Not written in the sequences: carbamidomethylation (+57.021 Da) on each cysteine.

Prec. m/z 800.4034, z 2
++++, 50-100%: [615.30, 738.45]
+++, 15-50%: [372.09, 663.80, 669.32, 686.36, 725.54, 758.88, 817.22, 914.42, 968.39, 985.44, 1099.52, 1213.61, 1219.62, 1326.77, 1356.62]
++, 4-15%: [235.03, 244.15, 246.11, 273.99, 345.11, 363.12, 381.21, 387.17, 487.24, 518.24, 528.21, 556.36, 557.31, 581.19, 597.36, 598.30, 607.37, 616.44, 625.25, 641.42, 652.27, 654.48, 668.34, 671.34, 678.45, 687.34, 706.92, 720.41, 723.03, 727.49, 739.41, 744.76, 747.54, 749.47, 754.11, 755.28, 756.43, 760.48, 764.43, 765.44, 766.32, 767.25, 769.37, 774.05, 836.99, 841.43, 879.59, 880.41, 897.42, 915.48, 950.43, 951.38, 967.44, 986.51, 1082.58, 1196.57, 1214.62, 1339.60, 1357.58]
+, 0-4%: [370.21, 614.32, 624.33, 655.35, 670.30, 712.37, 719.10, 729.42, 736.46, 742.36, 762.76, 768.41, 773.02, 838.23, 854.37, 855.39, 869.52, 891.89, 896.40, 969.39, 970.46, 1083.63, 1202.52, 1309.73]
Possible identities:
1. CLLNNADLAPHHPK - secure, 99%
Modifications: only the fixed ones
Molecular formula: C69H110N22O20S
Share of listed intensity explained: 52%
Bond coverage: 8 of 13
Measured neutral mass: 1598.792 Da
Fragment annotation: 244.15 is y2, 381.21 is y3, 518.24 is y4, 914.42 is y8, 1099.52 is y10, 1213.61 is y11, 1326.77 is y12, 663.80 is y12++, 720.41 is y13++, 387.17 is b3, 1219.62 is b11, 1356.62 is b12, 1196.57 is y11-NH3, 1309.73 is y12-NH3, 967.44 is b9-H2O, 968.39 is b9-NH3, 1202.52 is b11-NH3, 1339.60 is b12-NH3, 246.11 is a2, 597.36 is b5-H2O or y5-H2O, 598.30 is y5-NH3 or b5-NH3, 615.30 is y5 or b5, 669.32 is b6-NH3 or y6-NH3, 686.36 is y6 or b6, 897.42 is b8-NH3 or y8-NH3, 985.44 is y9 or b9, 915.48 is y8 isotope, 969.39 is b9-NH3 isotope, 1214.62 is y11 isotope, 1357.58 is b12 isotope

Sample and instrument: The study's record names Mus musculus and Rattus norvegicus. Recorded for this sample: material: brain membrane fraction; treatment: affinity purification with anti-PTPRS; method: Orbitrap Elite, CID top10. The sample was digested using trypsin. Which fragmentation method? CID. Low-resolution MS/MS; allow 0.5 m/z on fragment masses.